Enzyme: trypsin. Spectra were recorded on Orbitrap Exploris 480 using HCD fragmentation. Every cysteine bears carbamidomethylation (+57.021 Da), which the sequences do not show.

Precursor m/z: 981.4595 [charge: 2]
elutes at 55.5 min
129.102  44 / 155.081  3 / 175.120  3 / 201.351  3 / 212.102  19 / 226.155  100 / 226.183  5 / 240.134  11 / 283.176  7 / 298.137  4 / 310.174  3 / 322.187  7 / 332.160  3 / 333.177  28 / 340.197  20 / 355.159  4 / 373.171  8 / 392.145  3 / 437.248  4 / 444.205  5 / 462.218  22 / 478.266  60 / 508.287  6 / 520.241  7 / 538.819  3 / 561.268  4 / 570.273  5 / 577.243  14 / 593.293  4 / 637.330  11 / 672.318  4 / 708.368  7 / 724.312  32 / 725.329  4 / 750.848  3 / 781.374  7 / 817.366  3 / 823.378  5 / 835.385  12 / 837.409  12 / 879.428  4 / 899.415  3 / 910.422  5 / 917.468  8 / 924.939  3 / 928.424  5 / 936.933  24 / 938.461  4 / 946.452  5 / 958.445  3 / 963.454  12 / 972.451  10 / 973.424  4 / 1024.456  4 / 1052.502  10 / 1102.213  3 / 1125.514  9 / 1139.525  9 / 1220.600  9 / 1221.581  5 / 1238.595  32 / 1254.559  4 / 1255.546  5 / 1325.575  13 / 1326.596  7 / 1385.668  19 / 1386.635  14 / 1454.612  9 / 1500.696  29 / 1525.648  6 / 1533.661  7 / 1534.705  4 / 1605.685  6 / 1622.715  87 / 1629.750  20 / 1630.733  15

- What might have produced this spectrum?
  1) GGPKPAEAETNSVFDEKDA | confident

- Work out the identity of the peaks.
  155.08 → internal GP
212.10 → b3
226.16 → internal PK
283.18 → internal GPK
298.14 → internal PAE
322.19 → b4-18
333.18 → y3
340.20 → b4
355.16 → internal DEK-18
373.17 → internal DEK
392.15 → internal FDE
437.25 → b5
444.21 → y4-18
462.22 → y4
508.29 → b6
520.24 → internal FDEK
561.27 → b12-18^2
570.27 → b12^2
577.24 → y5
637.33 → b7
708.37 → b8
724.31 → y6
750.85 → b15^2
823.38 → y7
837.41 → b9
879.43 → b17^2
910.42 → y8
928.42 → b18-17^2
936.93 → b18^2
938.46 → b10
972.45 → parent-18^2
1024.46 → y9
1052.50 → b11
1125.51 → y10
1139.53 → b12
1220.60 → b13-18
1221.58 → b13-17
1238.60 → b13
1254.56 → y11
1325.58 → y12
1385.67 → b14
1454.61 → y13
1500.70 → b15
1525.65 → y14
1605.69 → y15-17
1622.72 → y15
1629.75 → b16